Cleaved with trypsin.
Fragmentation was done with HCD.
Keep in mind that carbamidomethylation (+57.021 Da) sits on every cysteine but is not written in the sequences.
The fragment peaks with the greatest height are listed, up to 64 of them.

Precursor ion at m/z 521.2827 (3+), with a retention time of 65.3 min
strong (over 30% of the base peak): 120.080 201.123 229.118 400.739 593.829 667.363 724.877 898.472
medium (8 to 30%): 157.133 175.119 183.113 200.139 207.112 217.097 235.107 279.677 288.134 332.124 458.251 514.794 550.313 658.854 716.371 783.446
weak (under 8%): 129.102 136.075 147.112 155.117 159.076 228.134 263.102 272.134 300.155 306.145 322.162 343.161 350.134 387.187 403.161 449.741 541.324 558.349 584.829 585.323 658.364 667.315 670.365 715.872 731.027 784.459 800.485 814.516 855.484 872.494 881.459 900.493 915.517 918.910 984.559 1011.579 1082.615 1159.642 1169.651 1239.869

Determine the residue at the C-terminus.
Arginine, R.

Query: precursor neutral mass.
Computed: 1560.826 Da. Method: (m/z − 1.00728) × 3.

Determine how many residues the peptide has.
13 amino acid residues.

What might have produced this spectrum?
LDFSAIDLERLNR
ID confidence: high, 99%
Runners-up: n/a

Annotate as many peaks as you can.
120.080 is imm. F, 159.076 is int SA, 175.119 is y1, 200.139 is int LN-CO, 201.123 is a2, 207.112 is int FS-CO, 217.097 is int FS-H2O, 228.134 is int LN, 229.118 is b2, 235.107 is int FS, 263.102 is int DF, 272.134 is y2-NH3, 279.677 is y4 2+, 288.134 is int FSA-H2O, 300.155 is int AID, 306.145 is int FSA, 332.124 is int DFS-H2O, 350.134 is int DFS, 387.187 is int SAID, 400.739 is y6 2+, 449.741 is y7-NH3 2+, 458.251 is y7 2+, 514.794 is y8 2+, 541.324 is y4-NH3, 550.313 is y9 2+, 558.349 is y4, 584.829 is y10-H2O 2+, 593.829 is y10 2+, 658.364 is y11-H2O 2+, 658.854 is y11-NH3 2+, 667.363 is y11 2+, 670.365 is y5-NH3, 715.872 is y12-H2O 2+, 716.371 is y12-H2O 2+ iso1, 724.877 is y12 2+, 783.446 is y6-NH3, 898.472 is y7-NH3